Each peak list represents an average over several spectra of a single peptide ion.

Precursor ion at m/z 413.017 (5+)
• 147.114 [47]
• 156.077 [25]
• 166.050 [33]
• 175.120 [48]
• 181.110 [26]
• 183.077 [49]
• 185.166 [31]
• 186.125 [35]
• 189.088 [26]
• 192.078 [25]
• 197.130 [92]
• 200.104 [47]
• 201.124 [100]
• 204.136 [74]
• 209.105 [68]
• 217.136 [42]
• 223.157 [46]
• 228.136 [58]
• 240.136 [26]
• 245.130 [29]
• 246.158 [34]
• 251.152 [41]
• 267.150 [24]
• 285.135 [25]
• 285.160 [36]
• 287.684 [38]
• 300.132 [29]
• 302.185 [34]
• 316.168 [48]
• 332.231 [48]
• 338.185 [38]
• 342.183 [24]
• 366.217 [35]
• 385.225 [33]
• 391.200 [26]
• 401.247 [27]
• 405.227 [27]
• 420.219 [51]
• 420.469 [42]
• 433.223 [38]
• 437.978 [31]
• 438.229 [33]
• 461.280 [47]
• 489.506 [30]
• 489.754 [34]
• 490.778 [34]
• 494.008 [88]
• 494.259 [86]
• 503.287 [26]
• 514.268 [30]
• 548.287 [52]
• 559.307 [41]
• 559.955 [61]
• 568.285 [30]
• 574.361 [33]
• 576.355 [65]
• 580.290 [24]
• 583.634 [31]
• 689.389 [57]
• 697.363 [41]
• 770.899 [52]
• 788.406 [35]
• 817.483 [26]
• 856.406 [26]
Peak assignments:
ion	m/z
y1	147.114
y2	204.136
y3	332.231
y4	461.280
y5	574.361
y5^2+	287.684
y6	689.389
y7	817.483
y8^2+	490.778
y9^2+	559.307
y11^2+	697.363
y12^2+	770.899
y12^3+	514.268
y13^3+	559.955
y14^3+	583.634
b2	200.104
y2-H2O	186.125
b2-NH3	183.077
b4-H2O	366.217
Candidate sequences:
#1 AQIAHFFEHYKDLEKGK: 0.99
PTMs: none; Backbone bonds with an ion: 14 of 16; Taxon: Escherichia coli

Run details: Sampled organism(s): Escherichia coli. Fragmentation was carried out by HCD.